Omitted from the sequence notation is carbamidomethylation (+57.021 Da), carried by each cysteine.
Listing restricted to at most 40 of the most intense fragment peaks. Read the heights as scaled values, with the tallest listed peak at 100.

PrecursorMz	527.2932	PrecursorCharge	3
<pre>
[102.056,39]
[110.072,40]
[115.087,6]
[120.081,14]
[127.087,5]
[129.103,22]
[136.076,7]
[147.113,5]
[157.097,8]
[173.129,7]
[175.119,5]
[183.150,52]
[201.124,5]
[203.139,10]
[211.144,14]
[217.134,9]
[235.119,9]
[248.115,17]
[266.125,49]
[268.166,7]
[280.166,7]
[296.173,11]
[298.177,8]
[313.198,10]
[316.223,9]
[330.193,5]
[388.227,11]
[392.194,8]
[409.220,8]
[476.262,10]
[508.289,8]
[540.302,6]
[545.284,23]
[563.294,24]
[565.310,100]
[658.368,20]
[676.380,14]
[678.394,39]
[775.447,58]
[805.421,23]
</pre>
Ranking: {"GAHPLSIEPIGVRFS": 0.99}
Modified residues: none
Chemical formula: C72H114N20O20
Backbone bonds with an ion: 9 of 14
Protein's organism: Equus caballus
Specificity: one end was not made by the enzyme
Order not fixed by the main ion series: G1-H3, P4-L5, R13-S15
Assignments: Imm-E at 102.056 | Imm-H at 110.072 | Imm-F at 120.081 | int. GV-CO at 129.103 | int. GV at 157.097 | int. LS-CO at 173.129 | int. PL-CO at 183.150 | int. LS at 201.124 | int. PL at 211.144 | int. HP at 235.119 | b3-H2O at 248.115 | b3 at 266.125 | int. PIG at 268.166 | int. PLS-H2O at 280.166 | int. PLS at 298.177 | int. GVR at 313.198 | y7^2 at 388.227 | y3-NH3 at 392.194 | y3 at 409.220 | b5 at 476.262 | y4 at 508.289 | int. PLSIE at 540.302 | b6-H2O at 545.284 | b6 at 563.294 | y5 at 565.310 | b7-H2O at 658.368 | b7 at 676.380 | y6 at 678.394 | y7 at 775.447 | b8 at 805.421

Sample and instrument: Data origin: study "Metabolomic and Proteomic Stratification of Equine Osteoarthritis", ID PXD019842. Taxon: Equus caballus. Conditions of this sample: material: synovial fluid; extract: ProteoMiner depleted. Digestion of the proteins employed trypsin. Measurements were performed with Q Exactive as the instrument.